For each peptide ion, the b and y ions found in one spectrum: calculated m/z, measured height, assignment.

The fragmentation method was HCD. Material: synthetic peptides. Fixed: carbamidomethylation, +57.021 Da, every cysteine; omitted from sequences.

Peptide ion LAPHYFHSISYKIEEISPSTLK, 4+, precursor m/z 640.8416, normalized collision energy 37
147.113  473 "y1"
185.128  312 "b2"
260.197  208 "y2"
273.168  91 "y5^2+"
282.181  27 "b3"
361.245  233 "y3"
433.719  35 "b7^2+"
448.277  157 "y4"
477.235  51 "b8^2+"
545.329  999 "y5"
605.974  30 "b15^3+"
611.332  65 "y16^3+"
622.858  111 "y11^2+"
632.361  797 "y6"
722.872  32 "b12^2+"
729.372  36 "b6"
745.445  309 "y7"
747.906  49 "y13^2+"
760.395  84 "y19^3+"
804.448  61 "y14^2+"
847.964  77 "y15^2+"
874.488  396 "y8"
908.457  62 "b15^2+"
953.463  28 "b8"
990.028  41 "y17^2+"
1003.531  580 "y9"
1071.560  78 "y18^2+"
1116.615  382 "y10"
1244.710  61 "y11"
1407.773  30 "y12"
1494.805  28 "y13"

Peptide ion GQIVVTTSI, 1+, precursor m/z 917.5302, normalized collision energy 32
186.087  641 "b2"
219.134  85 "y2"
299.171  999 "b3"
320.182  69 "y3"
398.240  654 "b4"
421.229  26 "y4"
497.308  146 "b5"
520.298  46 "y5"
598.356  78 "b6"

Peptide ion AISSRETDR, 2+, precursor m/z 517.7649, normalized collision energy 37
175.119  999 "y1"
185.128  169 "b2"
272.160  41 "b3"
290.146  113 "y2"
382.188  56 "y6^2+"
391.194  76 "y3"
425.704  71 "y7^2+"
515.294  57 "b5"
520.236  122 "y4"
860.411  382 "b8"

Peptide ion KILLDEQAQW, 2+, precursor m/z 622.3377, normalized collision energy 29
205.097  999 "y1"
242.186  82 "b2"
333.156  272 "y2"
355.270  253 "b3"
356.716  43 "b6^2+"
404.193  59 "y3"
420.745  129 "b7^2+"
456.263  133 "b8^2+"
468.354  291 "b4"
520.293  24 "b9^2+"
532.251  31 "y4"
583.381  229 "b5"
661.294  9 "y5"
712.424  184 "b6"
776.321  9 "y6"
840.483  425 "b7"
889.405  18 "y7"
911.520  534 "b8"
1002.489  11 "y8"
1039.578  621 "b9"

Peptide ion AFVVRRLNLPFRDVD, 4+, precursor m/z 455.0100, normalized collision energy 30
134.045  164 "y1"
219.113  41 "b2"
374.685  76 "y6^2+"
478.793  399 "b8^2+"
490.633  25 "b12^3+"
504.241  90 "y4"
528.976  999 "b13^3+"
533.642  427 "y13^3+"
535.335  185 "b9^2+"
561.998  66 "b14^3+"
582.665  537 "y14^3+"
651.310  112 "y5"
748.362  167 "y6"